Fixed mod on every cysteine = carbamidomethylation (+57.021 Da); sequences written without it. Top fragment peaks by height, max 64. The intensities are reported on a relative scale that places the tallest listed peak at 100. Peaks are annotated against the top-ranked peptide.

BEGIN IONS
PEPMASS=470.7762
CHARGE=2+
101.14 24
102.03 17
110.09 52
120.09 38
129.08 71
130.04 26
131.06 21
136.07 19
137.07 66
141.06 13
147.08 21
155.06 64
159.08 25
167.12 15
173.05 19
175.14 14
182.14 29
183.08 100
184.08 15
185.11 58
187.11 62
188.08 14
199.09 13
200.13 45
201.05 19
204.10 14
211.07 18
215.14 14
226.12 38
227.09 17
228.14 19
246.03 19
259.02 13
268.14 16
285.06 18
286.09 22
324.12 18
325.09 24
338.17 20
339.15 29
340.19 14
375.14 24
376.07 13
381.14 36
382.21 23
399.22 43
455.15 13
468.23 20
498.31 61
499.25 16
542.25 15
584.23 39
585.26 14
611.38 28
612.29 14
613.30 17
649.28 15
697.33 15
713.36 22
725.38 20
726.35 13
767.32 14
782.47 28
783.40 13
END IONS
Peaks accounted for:
y4: 498.31
y1: 185.11
y3: 399.22
y5: 611.38
y7: 782.47
b2: 159.08
y2: 286.09
y6: 725.38
y2-H2O: 268.14
y4 iso1: 499.25
b6: 542.25
y1-H2O: 167.12
y5 iso1: 612.29
y7 iso1: 783.40
b2-H2O: 141.06
Potential peptides:
#1 ASGNLVITR(+10)	99%
Modified residues: a heavy SILAC label on R9; Elemental formula: C33[13C]6H71N9[15N]4O13; Theoretical neutral mass: 939.5377 Da; Error: +0.2 ppm; From protein: Structural maintenance of chromosomes protein 5 (SMC5, Q8IY18); Protein positions: 130-138; Neutral mass: 939.538 Da; Order taken from the database: A1-S2

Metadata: Derived from Homo sapiens. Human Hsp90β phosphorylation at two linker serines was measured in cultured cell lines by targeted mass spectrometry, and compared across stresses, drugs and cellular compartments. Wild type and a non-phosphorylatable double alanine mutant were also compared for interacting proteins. Recorded on Orbitrap Fusion. Fragment masses are of low resolution, good to about 0.5 m/z.